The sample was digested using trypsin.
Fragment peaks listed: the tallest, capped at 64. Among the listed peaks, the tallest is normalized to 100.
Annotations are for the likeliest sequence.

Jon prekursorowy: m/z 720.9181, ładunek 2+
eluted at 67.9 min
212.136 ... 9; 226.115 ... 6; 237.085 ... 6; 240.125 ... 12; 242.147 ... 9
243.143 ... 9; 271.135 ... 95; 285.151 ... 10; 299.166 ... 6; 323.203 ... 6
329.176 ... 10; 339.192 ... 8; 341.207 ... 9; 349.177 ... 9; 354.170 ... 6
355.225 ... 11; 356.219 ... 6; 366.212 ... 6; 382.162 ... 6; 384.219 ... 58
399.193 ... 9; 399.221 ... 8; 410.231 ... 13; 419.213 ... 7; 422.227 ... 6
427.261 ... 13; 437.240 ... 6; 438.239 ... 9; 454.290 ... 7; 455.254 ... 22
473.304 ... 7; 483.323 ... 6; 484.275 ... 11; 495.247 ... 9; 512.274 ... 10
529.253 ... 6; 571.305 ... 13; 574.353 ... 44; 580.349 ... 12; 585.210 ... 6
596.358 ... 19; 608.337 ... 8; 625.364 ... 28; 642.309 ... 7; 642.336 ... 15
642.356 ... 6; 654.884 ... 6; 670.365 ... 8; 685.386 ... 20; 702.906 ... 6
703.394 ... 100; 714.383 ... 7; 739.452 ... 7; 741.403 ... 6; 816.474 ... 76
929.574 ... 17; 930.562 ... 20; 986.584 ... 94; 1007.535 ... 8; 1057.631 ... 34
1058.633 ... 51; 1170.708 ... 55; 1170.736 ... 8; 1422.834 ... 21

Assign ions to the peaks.
| m/z | ion |
|---|---|
| 242.147 | internal-LAG |
| 243.143 | a_3 |
| 271.135 | b_3 |
| 356.219 | internal-LLE |
| 366.212 | b_4-H2O |
| 384.219 | b_4 |
| 427.261 | a_5 |
| 437.240 | b_5-H2O |
| 438.239 | b_5-NH3 |
| 455.254 | b_5 |
| 473.304 | y_5 |
| 495.247 | b_6-NH3 |
| 512.274 | b_6 |
| 574.353 | y_6 |
| 608.337 | b_7-NH3 |
| 625.364 | b_7 |
| 654.884 | y_14-H2O++ |
| 685.386 | y_7-H2O |
| 703.394 | y_7 |
| 816.474 | y_8 |
| 929.574 | y_9 |
| 986.584 | y_10 |
| 1007.535 | b_11-H2O |
| 1057.631 | y_11 |
| 1170.708 | y_12 |

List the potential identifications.
NGVLAGLLETGAVVK (prob. 0.99)

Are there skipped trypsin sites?
None present.

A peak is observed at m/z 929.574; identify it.
m/z 929.574 is due to y_9, that is, the last 9 residues (LLETGAVVK), charge 1+.